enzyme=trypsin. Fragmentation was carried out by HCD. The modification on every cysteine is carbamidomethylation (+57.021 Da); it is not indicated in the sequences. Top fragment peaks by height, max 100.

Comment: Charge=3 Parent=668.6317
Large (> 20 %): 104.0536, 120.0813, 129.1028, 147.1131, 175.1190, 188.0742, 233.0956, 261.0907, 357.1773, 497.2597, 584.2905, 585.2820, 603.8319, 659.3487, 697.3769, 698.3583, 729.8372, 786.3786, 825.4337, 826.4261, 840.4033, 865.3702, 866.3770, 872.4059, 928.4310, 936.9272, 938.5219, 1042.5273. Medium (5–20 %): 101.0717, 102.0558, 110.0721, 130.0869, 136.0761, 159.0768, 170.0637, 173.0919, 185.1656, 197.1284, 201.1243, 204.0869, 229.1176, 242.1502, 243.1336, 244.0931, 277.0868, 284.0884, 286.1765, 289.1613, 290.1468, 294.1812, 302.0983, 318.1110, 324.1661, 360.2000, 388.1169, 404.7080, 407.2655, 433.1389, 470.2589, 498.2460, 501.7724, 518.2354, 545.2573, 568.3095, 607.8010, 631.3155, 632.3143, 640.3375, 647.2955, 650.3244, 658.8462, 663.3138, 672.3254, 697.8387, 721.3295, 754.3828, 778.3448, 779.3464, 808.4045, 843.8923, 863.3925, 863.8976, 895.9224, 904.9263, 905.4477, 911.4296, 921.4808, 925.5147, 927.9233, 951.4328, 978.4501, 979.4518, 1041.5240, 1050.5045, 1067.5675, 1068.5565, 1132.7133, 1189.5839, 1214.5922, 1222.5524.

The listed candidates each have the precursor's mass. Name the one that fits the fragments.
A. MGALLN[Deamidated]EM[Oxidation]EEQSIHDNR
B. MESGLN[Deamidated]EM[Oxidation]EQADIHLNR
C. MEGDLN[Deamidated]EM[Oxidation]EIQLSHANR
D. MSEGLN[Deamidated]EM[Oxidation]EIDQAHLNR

C, namely MEGDLN[Deamidated]EM[Oxidation]EIQLSHANR. b and y ions matched in the spectrum: 3 for A, 6 for B, 20 for C and 4 for D.

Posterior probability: 99%
Explained peaks: 233.0956 -> a2; 104.0536 -> immonium M; 261.0907 -> b2; 825.4337 -> y7; 584.2905 -> y5; 872.4059 -> y15^2; 697.3769 -> y6; 175.1190 -> y1; 729.8372 -> y12^2; 840.4033 -> y15-CH4SO^2; 786.3786 -> y13^2; 497.2597 -> y4; 938.5219 -> y8; 936.9272 -> y16^2; 928.4310 -> y16-H2O^2 M+1; 101.0717 -> immonium Q; 360.2000 -> y3; 697.8387 -> y12-CH4SO^2; 1067.5675 -> y9; 433.1389 -> b4; 672.3254 -> y11^2; 927.9233 -> y16-H2O^2; 302.0983 -> int. EGD; 110.0721 -> immonium H; 102.0558 -> immonium E; 201.1243 -> int. LS; 229.1176 -> int. DL; 863.8976 -> y15-NH3^2; 289.1613 -> y2; 663.3138 -> y11-H2O^2; 754.3828 -> y13-CH4SO^2; 607.8010 -> y10^2; 863.3925 -> y15-H2O^2; 277.0868 -> int. EM[Oxidation]; 904.9263 -> y16-CH4SO^2; 318.1110 -> b3; 242.1502 -> int. IQ; 843.8923 -> y14^2; 647.2955 -> parent-CH4SO^3; 721.3295 -> y12-NH3^2; 284.0884 -> int. EGD-H2O; 808.4045 -> y7-NH3; 1214.5922 -> y10; 921.4808 -> y8-NH3; 243.1336 -> int. EI; 404.7080 -> y7-NH3^2